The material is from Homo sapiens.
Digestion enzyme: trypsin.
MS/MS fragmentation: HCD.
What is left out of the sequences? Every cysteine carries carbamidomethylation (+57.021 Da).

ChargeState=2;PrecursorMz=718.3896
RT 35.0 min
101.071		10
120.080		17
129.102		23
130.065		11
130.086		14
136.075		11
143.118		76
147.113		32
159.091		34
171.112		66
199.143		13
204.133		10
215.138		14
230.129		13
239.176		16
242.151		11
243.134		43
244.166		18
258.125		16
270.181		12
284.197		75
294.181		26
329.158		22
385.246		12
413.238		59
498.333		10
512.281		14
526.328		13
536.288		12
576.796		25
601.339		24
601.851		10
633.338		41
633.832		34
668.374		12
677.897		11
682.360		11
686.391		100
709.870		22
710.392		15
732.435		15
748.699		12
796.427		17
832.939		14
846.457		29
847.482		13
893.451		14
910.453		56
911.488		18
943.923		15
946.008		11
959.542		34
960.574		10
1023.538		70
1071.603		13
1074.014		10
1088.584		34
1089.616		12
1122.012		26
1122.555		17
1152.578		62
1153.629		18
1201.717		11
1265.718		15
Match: GLLELNQM(+15.99)RAFK
Confidence: 0.99
Molecular formula: C63H106N18O18S
Matched intensity: 65%
Source protein: Trans-3-hydroxy-L-proline dehydratase (L3HYPDH, Q96EM0)
Location: 288-299
Taxon: Homo sapiens
Precursor neutral mass: 1434.765 Da
Stretches of unproven order: G1-L2, N6-R9
Fragment assignments: y1+ 147.113, y2+ 294.181, y7+ 910.453, y8+ 1023.538, y8++ 512.281, y9+ 1152.578, y9++ 576.796, y10++ 633.338, b2+ 171.112, b3+ 284.197, b4+ 413.238, b5+ 526.328, b9++ 536.288, y1-H2O+ 129.102, y1-NH3+ 130.086, y7-CH4SO+ 846.457, y8-CH4SO+ 959.542, y9-CH4SO+ 1088.584, y10-CH4SO++ 601.339, a2+ 143.118, a4+ 385.246, precursor-CH4SO++ 686.391, precursor-NH3++ 709.870, int. LE-CO 215.138, int. LE 243.134, Imm-Q 101.071, Imm-F 120.080